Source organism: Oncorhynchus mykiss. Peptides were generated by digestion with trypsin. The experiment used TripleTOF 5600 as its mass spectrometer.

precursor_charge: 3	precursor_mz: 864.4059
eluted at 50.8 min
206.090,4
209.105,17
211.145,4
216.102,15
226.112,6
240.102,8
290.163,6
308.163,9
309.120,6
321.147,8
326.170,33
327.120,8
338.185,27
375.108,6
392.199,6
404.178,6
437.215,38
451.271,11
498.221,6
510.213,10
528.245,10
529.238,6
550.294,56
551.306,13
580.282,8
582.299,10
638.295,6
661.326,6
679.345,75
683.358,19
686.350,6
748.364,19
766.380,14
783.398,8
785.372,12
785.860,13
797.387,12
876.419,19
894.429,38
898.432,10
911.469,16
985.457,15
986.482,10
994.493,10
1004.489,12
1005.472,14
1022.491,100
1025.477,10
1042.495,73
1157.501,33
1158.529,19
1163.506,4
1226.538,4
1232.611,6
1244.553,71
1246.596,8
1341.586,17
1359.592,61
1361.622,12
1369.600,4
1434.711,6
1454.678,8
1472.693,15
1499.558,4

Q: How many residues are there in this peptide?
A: A total of 23 residues.

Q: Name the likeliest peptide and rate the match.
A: HAVELESQQPLDSDGSTNTMLYR (99%)

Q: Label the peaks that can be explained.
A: 209.11 (b2) | 211.15 (internal PL) | 290.16 (b3-H2O) | 338.19 (y2) | 404.18 (internal STNT) | 437.22 (b4) | 451.27 (y3) | 550.29 (b5) | 582.30 (y4) | 661.33 (b6-H2O) | 679.35 (b6) | 683.36 (y5) | 748.36 (b7-H2O) | 766.38 (b7) | 785.37 (y14 2+) | 797.39 (y6) | 876.42 (b8-H2O) | 894.43 (b8) | 898.43 (y7) | 1004.49 (b9-H2O) | 1005.47 (b19 2+) | 1022.49 (b9) | 1025.48 (y9-NH3) | 1042.50 (y9) | 1226.54 (y11-H2O) | 1232.61 (b11) | 1244.55 (y11) | 1341.59 (y12-H2O) | 1359.59 (y12) | 1434.71 (b13) | 1454.68 (y13-H2O) | 1472.69 (y13)

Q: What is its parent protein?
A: Delta-1-pyrroline-5-carboxylate dehydrogenase, mitochondrial (LOC110528017, A0A8C7S3U5), residues 485 to 507 (other genes whose proteins hold it: 10).